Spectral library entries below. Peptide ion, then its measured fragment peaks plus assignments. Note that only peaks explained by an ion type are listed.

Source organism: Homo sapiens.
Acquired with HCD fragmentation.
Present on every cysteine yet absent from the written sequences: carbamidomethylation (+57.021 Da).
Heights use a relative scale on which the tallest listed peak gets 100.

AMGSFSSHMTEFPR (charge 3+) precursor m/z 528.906
110.072 19 immonium H
120.081 94 immonium F
175.091 90 a(2)+
175.120 29 y(1)+
203.086 26 b(2)+
225.099 12 int. SH
255.146 19 y(2)-NH3+
272.173 26 y(2)+
419.242 31 y(3)+
459.220 35 y(7)++
502.735 17 y(8)++
546.250 18 y(9)++
548.289 20 y(4)+
619.788 23 y(10)++
649.334 62 y(5)+
663.308 15 y(11)++
682.803 23 y(12)-H2O++
683.305 24 y(12)-NH3++
691.815 100 y(12)++
780.370 75 y(6)+
917.434 43 y(7)+
1004.467 27 y(8)+
1091.493 30 y(9)+
Conf.: 0.99

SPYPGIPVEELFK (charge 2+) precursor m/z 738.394
120.081 4 immonium F
129.102 10 y(1)-H2O+
136.076 100 immonium Y
147.113 5 y(1)+
155.081 10 int. PG
157.097 22 a(2)+
185.093 32 b(2)+
201.124 10 int. VE-CO
229.119 10 int. VE
261.122 3 int. PY
268.166 14 int. PGI
294.182 4 y(2)+
318.145 3 int. YPG
330.145 13 b(3)-H2O+
348.156 48 b(3)+
431.229 11 int. YPGI
502.229 5 b(5)+
536.313 4 y(4)+
587.318 4 a(6)+
597.298 4 b(6)-H2O+
615.314 16 b(6)+
646.352 4 y(11)++
861.475 99 y(7)+
1031.589 13 y(9)+
1128.630 89 y(10)+
1291.703 6 y(11)+
Conf.: 0.99

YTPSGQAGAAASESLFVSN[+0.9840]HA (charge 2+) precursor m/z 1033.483
101.072 13 immonium Q
110.072 29 immonium H
120.082 17 immonium F
136.077 26 immonium Y
157.098 16 int. PS-CO
185.093 21 int. PS
201.124 11 int. SL
224.104 10 int. PSG-H2O
227.115 38 y(2)+
237.124 27 a(2)+
242.115 10 int. PSG
265.120 15 b(2)+
324.132 12 y(3)-H2O+
340.127 13 int. SN[+0.9840]H
342.143 24 y(3)+
370.174 76 int. PSGQ
411.165 22 y(4)-H2O+
429.174 79 y(4)+
441.212 36 int. PSGQA
528.243 38 y(5)+
616.278 13 b(6)-H2O+
657.303 12 y(6)-H2O+
675.315 34 y(6)+
705.326 15 b(7)+
875.430 24 y(8)+
892.419 33 y(19)-H2O++
892.921 44 y(19)-NH3++
901.429 100 y(19)++
1004.483 19 y(9)+
1024.484 12 precursor-H2O++
1073.497 16 y(10)-H2O+
1091.510 43 y(10)+
1144.533 14 y(11)-H2O+
1162.544 40 y(11)+
1233.586 52 y(12)+
1304.625 23 y(13)+
1343.638 21 y(14)-H2O+
1361.645 64 y(14)+
1432.684 37 y(15)+
1617.754 14 y(17)+
1801.834 12 y(19)+
Conf.: 0.99

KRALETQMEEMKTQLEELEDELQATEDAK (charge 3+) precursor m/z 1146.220
101.072 21 immonium Q
129.103 18 y(1)-H2O+
147.113 36 y(1)+
201.124 22 y(2)-NH3+
218.150 34 y(2)+
333.177 31 y(3)+
343.198 75 int. TQL
372.177 31 int. LEE
462.221 33 y(4)+
472.242 34 int. LETQ
563.267 45 y(5)+
634.303 75 y(6)+
762.362 50 y(7)+
875.444 37 y(8)+
972.950 29 y(17)-NH3++
981.464 59 y(17)++
1004.487 29 y(9)+
1119.521 72 y(10)+
1248.563 100 y(11)+
1361.648 66 y(12)+
1490.688 49 y(13)+
1619.732 44 y(14)+
1732.799 49 y(15)+
1961.917 22 y(17)+
Conf.: 0.99